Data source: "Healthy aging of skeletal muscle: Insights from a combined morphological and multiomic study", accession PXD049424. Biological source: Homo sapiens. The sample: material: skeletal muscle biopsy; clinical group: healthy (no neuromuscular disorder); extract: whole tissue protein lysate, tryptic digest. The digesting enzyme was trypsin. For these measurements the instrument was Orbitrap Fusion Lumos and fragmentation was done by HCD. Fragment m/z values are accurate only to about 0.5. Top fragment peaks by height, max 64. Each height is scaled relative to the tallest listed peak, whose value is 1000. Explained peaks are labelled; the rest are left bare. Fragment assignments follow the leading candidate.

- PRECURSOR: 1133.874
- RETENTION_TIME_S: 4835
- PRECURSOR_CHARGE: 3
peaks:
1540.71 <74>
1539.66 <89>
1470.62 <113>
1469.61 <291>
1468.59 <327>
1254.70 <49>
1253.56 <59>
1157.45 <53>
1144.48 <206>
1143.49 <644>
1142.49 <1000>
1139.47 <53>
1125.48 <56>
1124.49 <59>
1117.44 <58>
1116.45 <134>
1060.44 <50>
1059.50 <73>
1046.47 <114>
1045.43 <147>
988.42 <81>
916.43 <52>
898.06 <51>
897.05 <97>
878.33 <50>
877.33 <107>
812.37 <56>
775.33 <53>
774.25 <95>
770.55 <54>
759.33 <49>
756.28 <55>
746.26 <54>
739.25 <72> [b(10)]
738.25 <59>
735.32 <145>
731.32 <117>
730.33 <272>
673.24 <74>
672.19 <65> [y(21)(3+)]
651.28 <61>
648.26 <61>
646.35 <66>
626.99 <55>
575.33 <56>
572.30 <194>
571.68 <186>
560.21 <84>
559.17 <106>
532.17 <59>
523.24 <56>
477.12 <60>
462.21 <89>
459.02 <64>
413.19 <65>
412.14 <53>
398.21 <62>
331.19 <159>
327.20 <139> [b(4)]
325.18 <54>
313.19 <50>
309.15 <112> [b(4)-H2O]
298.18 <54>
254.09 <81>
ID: AAPSPSGGGGSGGGSGSGTPGPVGSPAPGHPAVSSMQGKR (confidence 0.60); else none of these (confidence 0.40)
Observed mass: 3398.600 Da